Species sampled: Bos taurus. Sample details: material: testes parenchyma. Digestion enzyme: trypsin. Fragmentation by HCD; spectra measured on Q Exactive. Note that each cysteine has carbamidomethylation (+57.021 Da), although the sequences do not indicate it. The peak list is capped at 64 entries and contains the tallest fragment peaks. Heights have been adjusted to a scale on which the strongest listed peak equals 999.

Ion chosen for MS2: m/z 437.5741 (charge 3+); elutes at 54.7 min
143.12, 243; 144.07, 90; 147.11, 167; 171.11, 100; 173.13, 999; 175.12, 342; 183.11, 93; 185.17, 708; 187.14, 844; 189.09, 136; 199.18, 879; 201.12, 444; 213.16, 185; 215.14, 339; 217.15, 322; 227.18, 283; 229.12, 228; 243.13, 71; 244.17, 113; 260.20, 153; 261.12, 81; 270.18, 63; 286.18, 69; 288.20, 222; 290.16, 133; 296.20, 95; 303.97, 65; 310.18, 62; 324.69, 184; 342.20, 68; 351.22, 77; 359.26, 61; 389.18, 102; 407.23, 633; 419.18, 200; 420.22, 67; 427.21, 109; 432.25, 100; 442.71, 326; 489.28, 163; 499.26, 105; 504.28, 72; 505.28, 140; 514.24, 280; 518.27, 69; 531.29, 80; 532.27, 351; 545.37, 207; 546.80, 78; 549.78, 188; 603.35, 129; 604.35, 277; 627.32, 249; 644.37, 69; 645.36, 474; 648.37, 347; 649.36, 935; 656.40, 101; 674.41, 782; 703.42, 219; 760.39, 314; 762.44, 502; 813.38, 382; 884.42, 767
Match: LVTLAGELSHDR 99%
Matched intensity: 23%; Bond coverage: 8 of 11; Source protein: Elastin microfibril interfacer 3 (EMILIN3, F1N2E4); Residues: 605-616; Precursor neutral mass: 1309.700 Da; Stretches of unproven order: L1-V2, G6-E7, H10-D11
Annotated peaks: 175.12 = y1+, 185.17 = a2+, 213.16 = b2+, 286.18 = int. TLA, 296.20 = b3-H2O+, 427.21 = y3+, 442.71 = y8++, 499.26 = y9++, 514.24 = y4+, 549.78 = y10++, 627.32 = y5+, 813.38 = y7+, 884.42 = y8+
Likely interfering peptide: LDLLEDR (2+, m/z 437.24): 229.12 = b2+, 342.20 = b3+, 532.27 = y4+, 645.36 = y5+, 760.39 = y6+